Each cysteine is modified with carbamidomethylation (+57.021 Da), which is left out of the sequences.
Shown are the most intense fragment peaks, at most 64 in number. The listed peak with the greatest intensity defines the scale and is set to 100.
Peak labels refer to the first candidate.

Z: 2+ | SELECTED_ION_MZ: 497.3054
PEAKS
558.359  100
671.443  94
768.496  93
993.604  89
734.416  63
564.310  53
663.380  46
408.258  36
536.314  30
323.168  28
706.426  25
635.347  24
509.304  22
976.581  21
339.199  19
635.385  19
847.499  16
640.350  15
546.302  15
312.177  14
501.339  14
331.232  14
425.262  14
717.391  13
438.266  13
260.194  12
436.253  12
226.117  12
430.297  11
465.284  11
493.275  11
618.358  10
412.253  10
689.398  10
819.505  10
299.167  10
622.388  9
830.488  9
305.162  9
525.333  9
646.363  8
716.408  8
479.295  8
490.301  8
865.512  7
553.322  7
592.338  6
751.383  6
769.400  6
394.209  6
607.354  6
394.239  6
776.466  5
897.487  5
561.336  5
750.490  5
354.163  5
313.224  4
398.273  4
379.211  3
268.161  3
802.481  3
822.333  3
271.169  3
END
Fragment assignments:
260.194: y2 +LK
331.232: y3 +A
430.297: y4 +V
501.339: y5 +A
558.359: y6 +G
671.443: y7 +L
768.496: y8 +P
226.117: b2 +D[-18.0106]K
323.168: b3 +P
436.253: b4 +L
493.275: b5 +G
564.310: b6 +A
663.380: b7 +V
734.416: b8 +A
847.499: b9 +L
313.224: y3-H2O
271.169: y6-NH3++
305.162: b3-H2O
546.302: b6-H2O
716.408: b8-H2O
717.391: b8-NH3
408.258: a4
536.314: a6
635.385: a7
819.505: a9
993.604: prec
339.199: int(PLGA)
438.266: int(PLGAV)
509.304: int(PLGAVA)
Candidate: D[-18.0106]KPLGAVALK
Confidence: high
Modifications: dehydration on D1 | Precursor mass error: -5.6 ppm | Intensity explained: 74% | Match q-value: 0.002 | From protein: Maltose/maltodextrin-binding periplasmic protein (malE, P0AEX9) | Position in protein: 322-331 | Organism: Escherichia coli | Measured neutral mass: 992.596 Da | Residues whose order the peaks leave open: D1-K2

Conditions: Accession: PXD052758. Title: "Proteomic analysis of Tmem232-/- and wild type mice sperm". Sample from Mus musculus. Conditions of this sample: material: sperm from caudal epididymis; time: 8 weeks old; multiplexed genotypes: Tmem232 knockout and wild type. The sample was digested using trypsin. Data were collected on timsTOF Pro. The software merged each recognised isotope cluster into one peak at charge 1.